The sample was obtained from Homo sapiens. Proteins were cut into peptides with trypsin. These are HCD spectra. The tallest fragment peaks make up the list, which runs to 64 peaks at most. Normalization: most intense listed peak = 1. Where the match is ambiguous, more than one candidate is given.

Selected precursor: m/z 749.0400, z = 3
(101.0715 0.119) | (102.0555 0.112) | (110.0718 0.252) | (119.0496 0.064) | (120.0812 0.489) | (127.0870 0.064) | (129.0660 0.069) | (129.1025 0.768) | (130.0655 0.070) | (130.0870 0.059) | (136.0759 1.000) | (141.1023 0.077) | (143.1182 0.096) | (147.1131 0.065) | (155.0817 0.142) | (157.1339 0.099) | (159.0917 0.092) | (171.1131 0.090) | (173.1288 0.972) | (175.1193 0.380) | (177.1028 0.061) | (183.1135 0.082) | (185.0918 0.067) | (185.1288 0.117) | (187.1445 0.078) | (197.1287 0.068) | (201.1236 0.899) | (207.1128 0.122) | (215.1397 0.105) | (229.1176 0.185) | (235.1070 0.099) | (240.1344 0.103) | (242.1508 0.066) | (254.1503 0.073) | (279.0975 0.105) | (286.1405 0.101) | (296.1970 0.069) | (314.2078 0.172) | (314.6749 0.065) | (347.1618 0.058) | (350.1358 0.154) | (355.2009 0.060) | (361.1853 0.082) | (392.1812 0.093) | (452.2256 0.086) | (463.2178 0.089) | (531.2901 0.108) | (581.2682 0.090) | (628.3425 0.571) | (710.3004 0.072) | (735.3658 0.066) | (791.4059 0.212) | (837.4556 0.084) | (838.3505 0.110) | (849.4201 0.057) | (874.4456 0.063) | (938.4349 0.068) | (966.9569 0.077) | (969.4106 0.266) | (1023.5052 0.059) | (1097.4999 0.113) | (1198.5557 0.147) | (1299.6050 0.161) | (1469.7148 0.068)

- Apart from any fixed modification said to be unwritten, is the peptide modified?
  Modifications to report: none.

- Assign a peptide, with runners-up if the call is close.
  1. SLLAYDLGLTTKMQEEYNR | fairly high, 90%

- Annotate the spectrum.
  m/z 175.1193: y1
m/z 452.2256: y3
m/z 581.2682: y4
m/z 969.4106: y7
m/z 1097.4999: y8
m/z 1198.5557: y9
m/z 1299.6050: y10
m/z 1469.7148: y12
m/z 735.3658: y12++
m/z 849.4201: y14++
m/z 201.1236: b2
m/z 314.2078: b3
m/z 183.1135: b2-H2O
m/z 296.1970: b3-H2O
m/z 173.1288: a2
m/z 143.1182: internal-LG-CO
m/z 157.1339: internal-LA-CO
m/z 171.1131: internal-LG
m/z 185.1288: internal-LA
m/z 187.1445: internal-LT-CO
m/z 197.1287: internal-LT-H2O
m/z 207.1128: internal-AY-CO
m/z 215.1397: internal-LT
m/z 229.1176: internal-DL
m/z 235.1070: internal-AY
m/z 279.0975: internal-YD
m/z 286.1405: internal-DLG
m/z 350.1358: internal-AYD
m/z 392.1812: internal-YDL
m/z 463.2178: internal-LAYD
m/z 101.0715: imm(Q)
m/z 102.0555: imm(E)
m/z 136.0759: imm(Y)